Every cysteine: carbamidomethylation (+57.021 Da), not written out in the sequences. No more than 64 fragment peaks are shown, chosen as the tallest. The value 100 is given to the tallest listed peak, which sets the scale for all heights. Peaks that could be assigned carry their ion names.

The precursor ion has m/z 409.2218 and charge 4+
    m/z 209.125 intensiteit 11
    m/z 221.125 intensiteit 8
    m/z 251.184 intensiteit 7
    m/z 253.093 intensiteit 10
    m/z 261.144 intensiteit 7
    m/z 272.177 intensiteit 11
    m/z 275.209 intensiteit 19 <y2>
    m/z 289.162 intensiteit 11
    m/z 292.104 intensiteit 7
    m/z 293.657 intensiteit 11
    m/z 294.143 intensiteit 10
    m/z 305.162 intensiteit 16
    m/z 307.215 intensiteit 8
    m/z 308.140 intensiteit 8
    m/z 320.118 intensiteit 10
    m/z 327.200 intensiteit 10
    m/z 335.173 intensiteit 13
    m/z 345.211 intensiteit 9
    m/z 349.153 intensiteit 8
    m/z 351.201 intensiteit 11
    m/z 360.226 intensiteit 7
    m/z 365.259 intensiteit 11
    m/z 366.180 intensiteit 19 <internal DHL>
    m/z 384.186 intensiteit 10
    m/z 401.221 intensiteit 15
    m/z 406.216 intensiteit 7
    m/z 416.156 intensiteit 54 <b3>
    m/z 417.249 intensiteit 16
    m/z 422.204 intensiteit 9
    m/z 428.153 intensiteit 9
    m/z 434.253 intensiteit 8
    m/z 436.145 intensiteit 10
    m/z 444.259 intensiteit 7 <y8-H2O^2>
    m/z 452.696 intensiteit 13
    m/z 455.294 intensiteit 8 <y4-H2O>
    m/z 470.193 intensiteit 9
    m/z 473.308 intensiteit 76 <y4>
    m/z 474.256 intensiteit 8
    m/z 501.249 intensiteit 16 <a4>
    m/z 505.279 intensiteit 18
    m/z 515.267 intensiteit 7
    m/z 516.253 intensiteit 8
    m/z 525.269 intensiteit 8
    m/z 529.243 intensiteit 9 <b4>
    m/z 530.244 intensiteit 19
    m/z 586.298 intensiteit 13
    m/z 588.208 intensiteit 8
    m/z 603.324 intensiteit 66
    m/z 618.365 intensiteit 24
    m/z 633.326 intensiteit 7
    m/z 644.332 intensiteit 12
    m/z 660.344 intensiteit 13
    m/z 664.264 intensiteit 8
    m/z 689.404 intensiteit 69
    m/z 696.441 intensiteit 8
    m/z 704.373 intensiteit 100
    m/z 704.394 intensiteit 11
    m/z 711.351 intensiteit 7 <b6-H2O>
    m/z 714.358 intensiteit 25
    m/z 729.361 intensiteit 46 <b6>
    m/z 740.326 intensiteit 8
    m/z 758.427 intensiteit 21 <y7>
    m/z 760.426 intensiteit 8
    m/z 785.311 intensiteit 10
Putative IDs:
1. YDHLVTFDGLPTKK (90%)
PTMs: none; Calculated monoisotopic mass: 1632.8512 Da; Matched intensity: 27%; Backbone bonds with an ion: 6 of 13; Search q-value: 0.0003; Protein match: HAD-superfamily hydrolase, subfamily IA, variant 3 (Fjoh_0350, A5FN28); Position in protein: 39-52; Taxon: Flavobacterium johnsoniae; Observed mass: 1632.858 Da

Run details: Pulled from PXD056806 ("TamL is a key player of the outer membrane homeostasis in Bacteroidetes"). The sample material stems from Flavobacterium johnsoniae. Sample details: medium: CYE medium. The proteins underwent trypsin digestion. Note that the instrument was timsTOF Pro.